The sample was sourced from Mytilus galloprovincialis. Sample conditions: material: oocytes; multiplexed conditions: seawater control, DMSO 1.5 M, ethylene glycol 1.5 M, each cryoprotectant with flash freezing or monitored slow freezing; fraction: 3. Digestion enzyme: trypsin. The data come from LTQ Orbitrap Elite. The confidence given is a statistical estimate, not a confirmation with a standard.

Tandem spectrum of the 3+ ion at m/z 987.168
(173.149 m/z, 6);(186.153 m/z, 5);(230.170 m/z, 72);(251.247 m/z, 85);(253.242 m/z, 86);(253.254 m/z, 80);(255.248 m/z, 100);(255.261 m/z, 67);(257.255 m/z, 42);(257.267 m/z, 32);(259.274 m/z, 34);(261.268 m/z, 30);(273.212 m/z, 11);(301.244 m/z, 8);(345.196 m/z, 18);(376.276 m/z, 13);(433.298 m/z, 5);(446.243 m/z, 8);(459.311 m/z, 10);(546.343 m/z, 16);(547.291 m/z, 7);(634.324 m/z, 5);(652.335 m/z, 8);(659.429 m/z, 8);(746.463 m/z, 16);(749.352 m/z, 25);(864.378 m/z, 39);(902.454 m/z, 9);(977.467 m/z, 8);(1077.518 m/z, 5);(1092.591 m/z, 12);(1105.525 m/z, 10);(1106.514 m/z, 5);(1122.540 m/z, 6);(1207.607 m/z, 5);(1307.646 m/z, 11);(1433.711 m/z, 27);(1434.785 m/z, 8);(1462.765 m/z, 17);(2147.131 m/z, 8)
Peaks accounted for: 230.170 is whole tag; 864.378 is b6; 1433.711 is y11-CH4SO; 749.352 is b5; 345.196 is b1; 1462.765 is b9; 746.463 is y5-CH4SO; 546.343 is y3-CH4SO; 376.276 is y1; 1092.591 is y8-CH4SO; 1105.525 is b8; 459.311 is y2-CH4SO; 902.454 is b12^2+; 2147.131 is y15-CH4SO; 446.243 is b2; 1434.785 is a9; 659.429 is y4-CH4SO; 977.467 is b7; 547.291 is b3; 1077.518 is a8; 634.324 is b4
Plausible peptides:
- [TMT6plex]-DTTSN[Deamidated]DIQK[TMT6plex]PEDSC[Carbamidomethyl]VSLSM[Oxidation]K[TMT6plex] (0.99)
Mods: a TMT 6/10/11-plex tag on the N-terminus, deamidation on N5, a TMT 6/10/11-plex tag on K9, carbamidomethylation on C14, oxidation on M19 and a TMT 6/10/11-plex tag on K20
Molecular formula: C114[13C]12H210N27[15N]3O46S2
Matched intensity: 35%
Bond coverage: 11 of 19
Source protein: VWFD domain-containing protein (MGAL_10B075027, A0A8B6DL53)
Protein positions: 1499-1518
Protein's organism: Mytilus galloprovincialis
Neutral mass: 2958.482 Da
Order not fixed by the main ion series: P10-D12, S13-M19